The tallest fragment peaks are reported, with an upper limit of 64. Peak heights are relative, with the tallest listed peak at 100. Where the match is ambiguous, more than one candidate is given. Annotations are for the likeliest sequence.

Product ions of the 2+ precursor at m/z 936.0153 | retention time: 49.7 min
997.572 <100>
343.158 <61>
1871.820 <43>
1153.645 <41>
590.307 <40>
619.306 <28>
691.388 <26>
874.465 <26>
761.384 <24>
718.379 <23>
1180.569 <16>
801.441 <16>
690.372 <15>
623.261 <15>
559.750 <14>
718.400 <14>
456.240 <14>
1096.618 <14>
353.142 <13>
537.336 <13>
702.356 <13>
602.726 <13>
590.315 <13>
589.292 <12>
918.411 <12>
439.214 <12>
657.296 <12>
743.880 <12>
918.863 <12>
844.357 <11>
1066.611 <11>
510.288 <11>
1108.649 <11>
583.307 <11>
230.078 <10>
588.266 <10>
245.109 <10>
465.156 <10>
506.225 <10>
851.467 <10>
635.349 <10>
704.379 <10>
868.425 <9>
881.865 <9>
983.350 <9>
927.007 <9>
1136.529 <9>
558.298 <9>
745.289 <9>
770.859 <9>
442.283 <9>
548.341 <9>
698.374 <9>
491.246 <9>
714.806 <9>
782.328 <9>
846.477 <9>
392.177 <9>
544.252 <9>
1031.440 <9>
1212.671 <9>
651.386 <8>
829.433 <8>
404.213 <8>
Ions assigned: 404.213 (y4), 589.292 (y7), 801.441 (y9), 997.572 (y11), 1096.618 (y12), 1153.645 (y13), 343.158 (b3), 456.240 (b4), 619.306 (b5), 718.379 (b6), 874.465 (b8), 439.214 (b4-17), 927.007 (precursor-18^2), 392.177 (int. DLY), 491.246 (int. DLYV), 506.225 (int. NDLY), 537.336 (int. PVVIGA)
Candidates:
1) LNDLYVGVPVVIGAGGAEK: firm
Precursor error: -2.1 ppm
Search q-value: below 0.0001
Source protein: Malate dehydrogenase (mdh, B8GVT2)
Protein positions: 266-284
Organism: Caulobacter vibrioides
Observed mass: 1870.016 Da
Peptide ends: one end was not made by the enzyme
Residues whose order the peaks leave open: L1-D3, P9-V10, V11-I12, G13-G15, G16-K19

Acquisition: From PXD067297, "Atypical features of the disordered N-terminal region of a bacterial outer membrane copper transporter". In terms of species, the sample is from Caulobacter vibrioides NA1000. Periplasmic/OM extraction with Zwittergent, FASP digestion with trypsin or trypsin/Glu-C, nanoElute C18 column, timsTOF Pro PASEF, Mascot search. Sample details: strain: NA1000; medium: PYE. Cleavage enzyme: trypsin. The data come from timsTOF Pro.